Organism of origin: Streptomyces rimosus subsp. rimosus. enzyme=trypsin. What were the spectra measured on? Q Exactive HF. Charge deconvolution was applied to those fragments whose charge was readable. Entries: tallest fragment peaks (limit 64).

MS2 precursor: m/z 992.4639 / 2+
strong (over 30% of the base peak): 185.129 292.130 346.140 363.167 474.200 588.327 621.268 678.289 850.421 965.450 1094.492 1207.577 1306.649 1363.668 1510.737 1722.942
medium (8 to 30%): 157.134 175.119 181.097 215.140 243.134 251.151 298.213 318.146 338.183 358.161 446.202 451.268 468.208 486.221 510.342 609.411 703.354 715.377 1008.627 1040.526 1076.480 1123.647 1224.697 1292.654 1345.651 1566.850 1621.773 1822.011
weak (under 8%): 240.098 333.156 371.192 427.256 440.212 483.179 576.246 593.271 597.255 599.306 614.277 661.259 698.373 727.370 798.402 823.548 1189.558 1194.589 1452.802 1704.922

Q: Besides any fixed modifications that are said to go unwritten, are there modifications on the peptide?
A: Yes, record cyclisation to pyroglutamate on the N-terminus.

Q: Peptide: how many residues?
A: It contains 16 residues.

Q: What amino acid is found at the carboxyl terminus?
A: R (arginine).

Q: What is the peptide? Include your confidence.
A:
1. [-17.0265]-QAYQFGVLEDFDHLYR [secure, 99%]

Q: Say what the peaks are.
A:
175.12,y1+
338.18,y2+
451.27,y3+
588.33,y4+
703.35,y5+
850.42,y6+
965.45,y7+
1094.49,y8+
1207.58,y9+
1306.65,y10+
1363.67,y11+
1510.74,y12+
346.14,b3+
474.20,b4+
621.27,b5+
678.29,b6+
1076.48,y8-H2O+
1189.56,y9-H2O+
1345.65,y11-H2O+
1621.77,y13-NH3+
661.26,b6-NH3+
318.15,a3+
446.20,a4+
593.27,a5+
215.14,internal LE-CO
243.13,internal LE
251.15,internal HL
292.13,internal YQ
333.16,internal QFG
358.16,internal LED
363.17,internal AYQ

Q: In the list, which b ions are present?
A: b3, b4, b5 and b6.

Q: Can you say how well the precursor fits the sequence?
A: By calculation the m/z is 992.4654, which means an error of -1.5 ppm.

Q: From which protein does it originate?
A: Ferritin-like domain-containing protein (SRIMR7_27815, A0ABY3Z868), residues 124 to 139.

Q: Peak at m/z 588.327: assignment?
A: m/z 588.327 is y4+: the last 4 residues (HLYR), charge 1+.